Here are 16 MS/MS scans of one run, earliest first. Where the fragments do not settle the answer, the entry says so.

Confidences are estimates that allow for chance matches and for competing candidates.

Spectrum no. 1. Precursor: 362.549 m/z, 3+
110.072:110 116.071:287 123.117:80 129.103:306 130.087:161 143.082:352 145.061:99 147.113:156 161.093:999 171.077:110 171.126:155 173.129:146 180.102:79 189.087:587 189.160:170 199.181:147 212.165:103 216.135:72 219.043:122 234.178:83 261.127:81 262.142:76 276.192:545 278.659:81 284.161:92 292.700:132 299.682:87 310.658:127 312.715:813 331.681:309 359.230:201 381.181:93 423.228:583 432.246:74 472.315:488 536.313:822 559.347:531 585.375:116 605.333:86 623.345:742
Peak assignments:
147.11,y1 +K
262.14,y2 +D
432.25,y4 +VA
129.10,y1-18
130.09,y1-17
199.18,a2
Best candidate: ILGGAK(+114.04)VADK
How sure: 0.60
Alternatives: nothing close
Neutral mass: 1084.625 Da

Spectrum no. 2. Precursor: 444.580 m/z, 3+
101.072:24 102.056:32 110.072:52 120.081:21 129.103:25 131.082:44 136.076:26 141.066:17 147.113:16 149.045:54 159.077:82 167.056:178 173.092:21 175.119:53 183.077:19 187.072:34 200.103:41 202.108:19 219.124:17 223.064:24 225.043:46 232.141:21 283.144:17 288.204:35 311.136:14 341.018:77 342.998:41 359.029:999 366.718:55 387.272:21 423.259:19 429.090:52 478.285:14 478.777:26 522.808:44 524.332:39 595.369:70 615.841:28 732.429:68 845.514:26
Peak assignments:
175.12,y1 +R
387.27,y3 +LV
524.33,y4 +H
595.37,y5 +A
732.43,y6 +H
366.72,y6^2
845.51,y7 +I
423.26,y7^2
522.81,y9^2 +AQ
615.84,y11^2 +GE
159.08,b2 +TG
478.78,y8-17^2
141.07,b2-18
131.08,a2
101.07,imm(Q)
102.06,imm(E)
110.07,imm(H)
Best candidate: TGEAQIHAHLVR
How sure: 0.99
Alternatives: nothing close
Modifications: none; Chemical formula: C57H94N20O17; Backbone bonds with an ion: 9 of 11; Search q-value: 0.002; From protein: GDP-fucose protein O-fucosyltransferase 1 (POFUT1, Q9H488); Species: Homo sapiens; Neutral mass: 1330.718 Da; Residues the ladder does not order: A4-Q5, L10-V11

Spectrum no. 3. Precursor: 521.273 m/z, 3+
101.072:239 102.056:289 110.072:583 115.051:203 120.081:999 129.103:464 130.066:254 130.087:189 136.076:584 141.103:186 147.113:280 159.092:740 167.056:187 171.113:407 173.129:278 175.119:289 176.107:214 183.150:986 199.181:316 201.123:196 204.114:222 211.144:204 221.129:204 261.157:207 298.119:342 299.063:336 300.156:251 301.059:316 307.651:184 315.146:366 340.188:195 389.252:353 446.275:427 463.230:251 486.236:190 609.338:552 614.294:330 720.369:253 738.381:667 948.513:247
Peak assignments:
147.11,y1 +K
389.25,y2 +K(+114.04)
446.28,y3 +G
609.34,y4 +Y
738.38,y5 +E
948.51,y7 +PI
171.11,b2 +LG
300.16,b3 +E
486.24,b4 +W
614.29,b5 +Q
129.10,y1-18
130.09,y1-17
720.37,y5-18
340.19,internal PIE
463.23,internal YGK(+114.04)
101.07,imm(Q)
102.06,imm(E)
136.08,imm(Y)
159.09,imm(W)
Best candidate: LGEWQPIEYGK(+114.04)K
How sure: 0.99
Alternatives: nothing close
Modifications: a diglycine remnant of ubiquitin on K11; Chemical formula: C72H108N18O21; Backbone bonds with an ion: 9 of 11; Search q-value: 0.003; From protein: Acyl-CoA 6-desaturase (FADS2, O95864); Species: Homo sapiens; Neutral mass: 1560.797 Da; Residues the ladder does not order: L1-G2, P6-I7

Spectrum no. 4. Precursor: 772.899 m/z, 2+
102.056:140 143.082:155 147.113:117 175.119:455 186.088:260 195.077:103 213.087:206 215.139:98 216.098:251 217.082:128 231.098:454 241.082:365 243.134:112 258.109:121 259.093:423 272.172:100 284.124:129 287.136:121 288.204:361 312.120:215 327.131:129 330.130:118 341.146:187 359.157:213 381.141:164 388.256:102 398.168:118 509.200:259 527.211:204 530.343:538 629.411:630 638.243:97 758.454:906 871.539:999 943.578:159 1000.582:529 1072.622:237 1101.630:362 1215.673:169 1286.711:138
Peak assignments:
175.12,y1 +R
288.20,y2 +I
530.34,y3 +K(+114.04)
629.41,y4 +V
758.45,y5 +E
871.54,y6 +L
1000.58,y7 +E
1101.63,y8 +T
1215.67,y9 +N
1286.71,y10 +A
259.09,b2 +EE
330.13,b3 +A
241.08,b2-18
312.12,b3-18
527.21,b5-18
102.06,a1
231.10,a2
186.09,internal AN
215.14,internal EL-28
216.10,internal NT
243.13,internal EL
287.14,internal ANT
Best candidate: EEANTELEVK(+114.04)IR
How sure: 0.99
Alternatives: nothing close
Modifications: a diglycine remnant of ubiquitin on K10; Chemical formula: C64H109N19O25; Backbone bonds with an ion: 10 of 11; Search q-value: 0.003; From protein: Keratin, type I cytoskeletal 17 (KRT17, Q04695); Species: Homo sapiens; Neutral mass: 1543.783 Da; Residues the ladder does not order: none

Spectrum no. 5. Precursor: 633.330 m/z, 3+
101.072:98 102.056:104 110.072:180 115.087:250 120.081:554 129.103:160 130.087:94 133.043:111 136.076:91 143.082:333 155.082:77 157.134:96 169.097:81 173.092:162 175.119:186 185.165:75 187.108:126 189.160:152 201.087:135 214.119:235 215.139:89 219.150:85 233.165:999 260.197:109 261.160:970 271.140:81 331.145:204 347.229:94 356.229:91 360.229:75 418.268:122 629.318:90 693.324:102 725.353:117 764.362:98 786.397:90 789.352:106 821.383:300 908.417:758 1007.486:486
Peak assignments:
175.12,y1 +R
629.32,y5
789.35,y6 +C(+57.02)
786.40,y12^2
143.08,b2 +AA
214.12,b3 +A
725.35,y6-64
115.09,a2
101.07,imm(Q)
102.06,imm(E)
110.07,imm(H)
133.04,imm(C(cam))
Best candidate: AAALK(+114.04)LGQELC(+57.02)GM(+15.99)LHR
How sure: 0.80
Alternatives: nothing close
Neutral mass: 1896.968 Da

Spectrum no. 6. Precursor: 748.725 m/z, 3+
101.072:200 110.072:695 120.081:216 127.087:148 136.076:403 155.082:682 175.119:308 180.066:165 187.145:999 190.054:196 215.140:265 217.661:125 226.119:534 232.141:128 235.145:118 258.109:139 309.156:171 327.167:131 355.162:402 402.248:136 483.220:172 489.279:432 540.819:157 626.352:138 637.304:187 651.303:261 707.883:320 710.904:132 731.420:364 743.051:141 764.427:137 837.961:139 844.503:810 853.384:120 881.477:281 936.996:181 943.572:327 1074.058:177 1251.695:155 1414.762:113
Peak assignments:
175.12,y1 +R
232.14,y2 +G
402.25,y4 +GL
489.28,y5 +S
731.42,y6 +K(+114.04)
844.50,y7 +L
943.57,y8 +V
540.82,y9^2 +H
1251.70,y11 +GN
626.35,y11^2
1414.76,y12 +Y
707.88,y12^2
764.43,y13^2 +L
837.96,y14^2 +F
881.48,y15^2 +S
1074.06,y19^2
155.08,b2 +PG
226.12,b3 +A
355.16,b4 +E
483.22,b5 +Q
651.30,b12^2
937.00,y16-17^2
127.09,a2
327.17,a4
743.05,precursor-17^3
258.11,internal EQ
101.07,imm(Q)
110.07,imm(H)
120.08,imm(F)
136.08,imm(Y)
Best candidate: PGAEQSFLYGNHVLK(+114.04)SGLGR
How sure: 0.99
Alternatives: nothing close
Modifications: a diglycine remnant of ubiquitin on K15; Chemical formula: C99H154N30O30; Backbone bonds with an ion: 17 of 19; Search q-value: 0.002; From protein: 60S ribosome subunit biogenesis protein NIP7 homolog (NIP7, Q9Y221); Species: Homo sapiens; Neutral mass: 2243.153 Da; Residues the ladder does not order: G10-N11, G17-L18

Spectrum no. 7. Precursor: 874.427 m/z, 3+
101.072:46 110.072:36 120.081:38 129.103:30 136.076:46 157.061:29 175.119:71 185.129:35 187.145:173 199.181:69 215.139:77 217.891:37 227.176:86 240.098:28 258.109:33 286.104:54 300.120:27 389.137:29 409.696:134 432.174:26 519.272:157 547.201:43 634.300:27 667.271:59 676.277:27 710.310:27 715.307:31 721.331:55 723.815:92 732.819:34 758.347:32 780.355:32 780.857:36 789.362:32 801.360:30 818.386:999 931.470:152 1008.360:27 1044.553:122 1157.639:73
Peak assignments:
175.12,y1 +R
519.27,y4 +LAC(+57.02)
634.30,y5 +D
721.33,y6 +S
818.39,y7 +P
409.70,y7^2
931.47,y8 +I
1044.55,y9 +L
1157.64,y10 +I
432.17,b4
547.20,b5 +N(+0.98)
1008.36,b9
676.28,b11^2 +K(+114.04)T
732.82,b12^2 +I
789.36,b13^2 +I
801.36,y7-17
157.06,b2-18
286.10,b3-18
667.27,b11-18^2
723.82,b12-18^2
780.36,b13-18^2
185.13,internal LA
187.15,internal TI-28
199.18,internal II-28
215.14,internal TI
227.18,internal II
240.10,internal EQ-18
258.11,internal EQ
300.12,internal PSD
101.07,imm(Q)
780.86,b13-18^2 isotope
Best candidate: SSEQN(+0.98)GM(+15.99)EQK(+114.04)TIILIPSDLAC(+57.02)R
How sure: 0.90
Alternatives: nothing close
Modifications: deamidation on N5, oxidation on M7, a diglycine remnant of ubiquitin on K10 and carbamidomethylation on C21; Chemical formula: C107H181N31O41S2; Backbone bonds with an ion: 12 of 21; From protein: Hypoxia-inducible factor 1-alpha (HIF1A, Q16665); Species: Homo sapiens; Neutral mass: 2620.259 Da; Residues the ladder does not order: S1-Q4, G6-Q9, K10-T11, L19-C21

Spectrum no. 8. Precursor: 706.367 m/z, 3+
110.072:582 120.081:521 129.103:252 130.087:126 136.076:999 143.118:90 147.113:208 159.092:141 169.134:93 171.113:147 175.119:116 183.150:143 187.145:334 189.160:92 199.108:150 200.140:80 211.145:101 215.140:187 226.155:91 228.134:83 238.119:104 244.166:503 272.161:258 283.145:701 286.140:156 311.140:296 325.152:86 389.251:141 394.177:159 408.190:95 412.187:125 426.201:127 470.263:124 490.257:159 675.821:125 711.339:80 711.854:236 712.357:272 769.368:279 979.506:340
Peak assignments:
147.11,y1 +K
244.17,y2 +P
470.26,y4 +PE
286.14,b3 +ADV
675.82,b12^2
711.34,b13^2 +A
129.10,y1-18
130.09,y1-17
226.16,y2-18
110.07,imm(H)
Best candidate: ADVIHGC(+57.02)LHSIM(+15.99)ALLPEPK
How sure: 0.85
Alternatives: nothing close
Modifications: carbamidomethylation on C7 and oxidation on M12; Chemical formula: C93H153N25O27S2; Backbone bonds with an ion: 6 of 18; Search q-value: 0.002; From protein: Maestro heat-like repeat-containing protein family member 1 (MROH1, Q8NDA8); Species: Homo sapiens; Neutral mass: 2116.079 Da; Residues the ladder does not order: A1-V3, I4-M12, P16-E17

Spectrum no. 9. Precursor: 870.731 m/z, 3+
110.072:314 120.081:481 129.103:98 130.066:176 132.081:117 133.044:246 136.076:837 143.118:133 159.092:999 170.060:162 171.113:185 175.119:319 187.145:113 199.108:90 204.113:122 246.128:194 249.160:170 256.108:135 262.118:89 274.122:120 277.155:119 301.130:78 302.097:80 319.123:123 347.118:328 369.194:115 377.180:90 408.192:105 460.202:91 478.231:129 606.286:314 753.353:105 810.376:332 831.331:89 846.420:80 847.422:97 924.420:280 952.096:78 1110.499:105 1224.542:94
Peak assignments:
175.12,y1 +R
377.18,y3 +SD
478.23,y4 +T
606.29,y6 +GA
753.35,y7 +F
810.38,y8 +G
924.42,y9 +N
1110.50,y10 +W
1224.54,y11 +N
171.11,b2 +VA
831.33,b9-18
143.12,a2
249.16,internal IY-28
262.12,internal FN
277.16,internal IY
301.13,internal NW
120.08,imm(F)
133.04,imm(C(cam))
136.08,imm(Y)
159.09,imm(W)
Best candidate: VAC(+57.02)GSSEGTIYLFNWNGFGATSDR as its M+1 isotope
How sure: 0.90
Alternatives: nothing close
Modifications: carbamidomethylation on C3; Chemical formula: C114H165N31O38S; Backbone bonds with an ion: 10 of 23; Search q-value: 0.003; From protein: WD repeat-containing protein 55 (WDR55, Q9H6Y2); Species: Homo sapiens; Neutral mass: 2609.171 Da (M+1 peak); Residues the ladder does not order: V1-A2, C3-F13, G19-A20, S22-D23

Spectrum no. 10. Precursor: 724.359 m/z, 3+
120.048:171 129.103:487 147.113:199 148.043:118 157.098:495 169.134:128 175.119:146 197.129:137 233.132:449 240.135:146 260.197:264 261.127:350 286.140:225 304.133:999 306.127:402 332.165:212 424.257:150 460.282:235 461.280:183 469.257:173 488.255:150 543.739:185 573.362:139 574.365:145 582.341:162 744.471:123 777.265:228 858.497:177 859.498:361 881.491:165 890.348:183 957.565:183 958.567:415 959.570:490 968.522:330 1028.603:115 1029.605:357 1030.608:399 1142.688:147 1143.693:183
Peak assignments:
175.12,y1 +R
469.26,y3 +FF
582.34,y4 +L
881.49,y7 +GEL
968.52,y8 +S
777.27,b6
890.35,b7 +I
543.74,b9-18^2
Best candidate: C(+39.99)HEHTEILTVSGELLFFR
How sure: 0.35
Alternatives: nothing close
Neutral mass: 2170.055 Da

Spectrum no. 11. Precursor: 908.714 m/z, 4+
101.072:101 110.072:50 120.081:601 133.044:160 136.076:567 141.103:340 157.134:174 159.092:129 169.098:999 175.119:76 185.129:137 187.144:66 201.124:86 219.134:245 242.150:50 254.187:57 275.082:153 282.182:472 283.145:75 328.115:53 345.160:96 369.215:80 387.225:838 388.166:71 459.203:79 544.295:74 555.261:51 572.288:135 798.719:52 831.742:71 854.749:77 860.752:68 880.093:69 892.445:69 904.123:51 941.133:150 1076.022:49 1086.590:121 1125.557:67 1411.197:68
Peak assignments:
219.13,y2 +LS
387.23,y4 +PA
185.13,b2 +AL
345.16,b3 +C(+57.02)
459.20,b4 +N
572.29,b5 +I
798.72,b19^3
831.74,b20^3 +V
860.75,b21^3 +S
1411.20,b23^2 +LQ
941.13,b23^3
201.12,y2-18
369.22,y4-18
555.26,b5-17
157.13,a2
544.30,a5
141.10,internal PA-28
169.10,internal PA
242.15,internal LQ
275.08,internal C(+57.02)N
282.18,internal IPA
388.17,internal LC(+57.02)N
101.07,imm(Q)
110.07,imm(H)
120.08,imm(F)
133.04,imm(C(cam))
136.08,imm(Y)
Best candidate: ALC(+57.02)NIVNNK(+114.04)M(+15.99)VHFDLLHEDVSLQYFIPALS as its M+1 isotope
How sure: 0.80
Alternatives: nothing close
Neutral mass: 3630.827 Da (M+1 peak)

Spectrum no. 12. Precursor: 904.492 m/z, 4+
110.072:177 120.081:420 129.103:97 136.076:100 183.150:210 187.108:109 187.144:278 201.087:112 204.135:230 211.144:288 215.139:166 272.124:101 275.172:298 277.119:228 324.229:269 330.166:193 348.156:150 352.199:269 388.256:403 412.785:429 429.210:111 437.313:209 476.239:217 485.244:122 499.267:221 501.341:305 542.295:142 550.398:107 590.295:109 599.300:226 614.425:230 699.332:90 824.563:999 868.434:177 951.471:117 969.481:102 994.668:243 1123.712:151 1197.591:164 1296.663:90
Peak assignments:
204.14,y2 +GK
275.17,y3 +A
388.26,y4 +L
501.34,y5 +I
614.43,y6 +I
824.56,y8 +PL
412.79,y8^2
994.67,y10 +GI
1123.71,y11 +E
215.14,b2 +TI
352.20,b3 +H
499.27,b4 +F
868.43,b8
969.48,b9 +T
485.24,b9^2
1197.59,b11 +LD
599.30,b11^2
1296.66,b12 +V
129.10,y1-18
187.11,y2-17
951.47,b9-18
476.24,b9-18^2
590.30,b11-18^2
187.14,a2
183.15,internal IP-28
201.09,internal EA
211.14,internal IP
272.12,internal EAA
277.12,internal FE
324.23,internal IPL
330.17,internal TLD
348.16,internal FEA
429.21,internal K(+114.04)EG
437.31,internal IPLI
542.30,internal K(+114.04)EGI
550.40,internal PLIIL
110.07,imm(H)
120.08,imm(F)
136.08,imm(Y)
Best candidate: TIHFPSGQTLDVFEAAELYQK(+114.04)EGIPLIILAGK as its M+2 isotope
How sure: 0.90
Alternatives: nothing close
Modifications: a diglycine remnant of ubiquitin on K21; Chemical formula: C167H262N40O49; Backbone bonds with an ion: 15 of 31; From protein: Iron-responsive element-binding protein 2 (IREB2, P48200); Species: Homo sapiens; Neutral mass: 3613.939 Da (M+2 peak); Residues the ladder does not order: T1-I2, P5-Q8, L10-D11, F13-K21, G23-I24, P25-L26, G31-K32

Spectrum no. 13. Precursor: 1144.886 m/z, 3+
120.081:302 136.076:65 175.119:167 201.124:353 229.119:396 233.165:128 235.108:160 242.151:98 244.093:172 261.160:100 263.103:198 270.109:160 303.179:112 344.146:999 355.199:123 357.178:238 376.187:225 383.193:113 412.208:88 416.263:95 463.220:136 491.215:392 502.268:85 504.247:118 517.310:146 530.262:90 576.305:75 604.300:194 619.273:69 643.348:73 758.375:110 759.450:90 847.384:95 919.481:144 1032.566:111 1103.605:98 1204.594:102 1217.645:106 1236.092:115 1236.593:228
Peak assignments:
175.12,y1 +R
303.18,y2 +Q
416.26,y3 +L
517.31,y4 +T
759.45,y5 +K(+114.04)
919.48,y6 +C(+57.02)
1032.57,y7 +L
1103.61,y8 +A
1217.65,y9 +N
1236.09,y20^2
229.12,b2 +DL
344.15,b3 +D
491.22,b4 +F
604.30,b5 +L
847.38,b7 +QD
201.12,a2
463.22,a4
576.31,a5
233.17,internal FL-28
235.11,internal DF-28
242.15,internal LQ
244.09,internal QD
261.16,internal FL
263.10,internal DF
270.11,internal PDG
357.18,internal LQD
376.19,internal LDF
383.19,internal IPDG
504.25,internal DFLQ
530.26,internal PDGLF
643.35,internal PDGLFL
120.08,imm(F)
136.08,imm(Y)
1236.59,y20^2 isotope
Best candidate: DLDFLQDIPDGLFLDADM(+15.99)YNALC(+57.02)K(+114.04)TLQR as its M+2 isotope
How sure: 0.98
Alternatives: nothing close
Modifications: oxidation on M18, carbamidomethylation on C23 and a diglycine remnant of ubiquitin on K24; Chemical formula: C150H232N38O50S2; Backbone bonds with an ion: 15 of 27; From protein: Phosphatidylinositol 4-phosphate 5-kinase type-1 alpha (PIP5K1A, Q99755); Species: Homo sapiens; Neutral mass: 3431.636 Da (M+2 peak); Residues the ladder does not order: D1-L2, Q6-D7, P9-Y19

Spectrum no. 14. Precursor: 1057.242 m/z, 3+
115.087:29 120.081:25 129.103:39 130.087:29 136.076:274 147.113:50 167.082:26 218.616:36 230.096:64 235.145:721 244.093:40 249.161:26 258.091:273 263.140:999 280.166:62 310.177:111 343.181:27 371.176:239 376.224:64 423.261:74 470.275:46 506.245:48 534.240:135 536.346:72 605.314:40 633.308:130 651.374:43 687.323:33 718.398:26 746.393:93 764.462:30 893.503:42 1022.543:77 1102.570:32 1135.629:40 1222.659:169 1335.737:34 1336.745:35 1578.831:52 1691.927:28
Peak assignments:
147.11,y1 +K
310.18,y2 +Y
423.26,y3 +I
536.35,y4 +I
651.37,y5 +D
764.46,y6 +L
893.50,y7 +E
1022.54,y8 +E
1135.63,y9 +I
1222.66,y10 +S
1335.74,y11 +I
1578.83,y13 +DQ
1691.93,y14 +I
263.14,b2 +VY
376.22,b3 +I
633.31,b5 +PC(+57.02)
746.39,b6 +I
129.10,y1-18
130.09,y1-17
235.15,a2
605.31,a5
718.40,a6
230.10,internal PC(+57.02)-28
244.09,internal DQ
258.09,internal PC(+57.02)
371.18,internal IPC(+57.02)
470.28,internal LNK(+114.04)
534.24,internal YIPC(+57.02)
136.08,imm(Y)
1336.75,y11 isotope
Best candidate: VYIPC(+57.02)IYVLNK(+114.04)IDQISIEELDIIYK as its M+1 isotope
How sure: 0.98
Alternatives: nothing close
Modifications: carbamidomethylation on C5 and a diglycine remnant of ubiquitin on K11; Chemical formula: C147H234N32O43S; Backbone bonds with an ion: 17 of 24; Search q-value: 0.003; From protein: Developmentally-regulated GTP-binding protein 1 (DRG1, Q9Y295); Species: Homo sapiens; Neutral mass: 3168.704 Da (M+1 peak); Residues the ladder does not order: V1-Y2, P4-C5, Y7-K11, D13-Q14

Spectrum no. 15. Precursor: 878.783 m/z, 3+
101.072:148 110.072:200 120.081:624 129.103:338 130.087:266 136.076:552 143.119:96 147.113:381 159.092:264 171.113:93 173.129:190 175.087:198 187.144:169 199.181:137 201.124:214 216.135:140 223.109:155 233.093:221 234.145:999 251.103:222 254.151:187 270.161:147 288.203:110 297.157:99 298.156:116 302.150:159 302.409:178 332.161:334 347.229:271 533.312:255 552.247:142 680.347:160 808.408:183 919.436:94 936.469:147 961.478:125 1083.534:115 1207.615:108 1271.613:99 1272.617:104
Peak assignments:
147.11,y1 +K
234.15,y2 +S
347.23,y3 +I
533.31,y4 +W
680.35,y5 +M(+15.99)
808.41,y6 +Q
936.47,y7 +Q
1083.53,y8 +F
1271.61,y10 +ST
251.10,b2 +YS
552.25,b4 +VW(+15.99)
129.10,y1-18
130.09,y1-17
216.14,y2-18
919.44,y7-17
1207.62,y10-64
233.09,b2-18
332.16,b3-18
961.48,b9-18
223.11,a2
143.12,internal IG-28
171.11,internal IG
173.13,internal SI-28
201.12,internal SI
302.15,internal VW(+15.99)
101.07,imm(Q)
120.08,imm(F)
136.08,imm(Y)
159.09,imm(W)
1272.62,y10 isotope
Best candidate: YSVW(+15.99)IGGSILASLSTFQQM(+15.99)WISK
How sure: 0.75
Alternatives: nothing close
Neutral mass: 2633.327 Da

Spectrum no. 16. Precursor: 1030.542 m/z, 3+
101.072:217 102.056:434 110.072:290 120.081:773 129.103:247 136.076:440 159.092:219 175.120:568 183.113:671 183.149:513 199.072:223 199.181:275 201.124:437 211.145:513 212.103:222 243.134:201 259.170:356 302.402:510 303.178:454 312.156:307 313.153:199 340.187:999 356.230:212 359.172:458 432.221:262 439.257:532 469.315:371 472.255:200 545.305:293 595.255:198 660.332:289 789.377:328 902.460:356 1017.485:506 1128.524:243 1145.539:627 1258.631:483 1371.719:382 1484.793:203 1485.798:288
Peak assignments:
175.12,y1 +R
303.18,y2 +Q
432.22,y3 +E
545.31,y4 +I
660.33,y5 +D
789.38,y6 +E
902.46,y7 +L
1017.49,y8 +D
1145.54,y9 +Q
1258.63,y10 +I
1371.72,y11 +L
1484.79,y12 +L
201.12,b2 +LS
1128.52,y9-17
183.11,b2-18
312.16,b3-18
183.15,internal PL-28
211.15,internal PL
243.13,internal LE
340.19,internal EPL
356.23,internal K(+114.04)L
439.26,internal PLEV
469.32,internal K(+114.04)LL
101.07,imm(Q)
102.06,imm(E)
120.08,imm(F)
1485.80,y12 isotope
Best candidate: LSEPLEVSFM(+15.99)NVK(+114.04)LLIQDLEDIEQR as its M+1 isotope
How sure: 0.85
Alternatives: nothing close
Modifications: oxidation on M10 and a diglycine remnant of ubiquitin on K13; Chemical formula: C135H222N34O46S; Backbone bonds with an ion: 13 of 24; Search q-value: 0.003; From protein: Nesprin-1 (SYNE1, Q8NF91); Species: Homo sapiens; Neutral mass: 3088.604 Da (M+1 peak); Residues the ladder does not order: L1-S2, E3-K13

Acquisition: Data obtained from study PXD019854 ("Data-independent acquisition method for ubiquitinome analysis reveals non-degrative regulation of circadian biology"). Species: Homo sapiens. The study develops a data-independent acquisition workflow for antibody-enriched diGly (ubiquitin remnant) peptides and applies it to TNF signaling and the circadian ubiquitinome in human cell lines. Experimental condition: strain: U2OS; material: cells; treatment: MG132 (proteasome inhibitor); dose: 10 µM; time: 4 h; medium: DMEM with 10% fetal bovine serum; extract: diGly (K-ε-GG) antibody enrichment; fraction: pool P2. Protein digestion was performed with trypsin. Acquisition details: instrument Q Exactive, fragmentation HCD.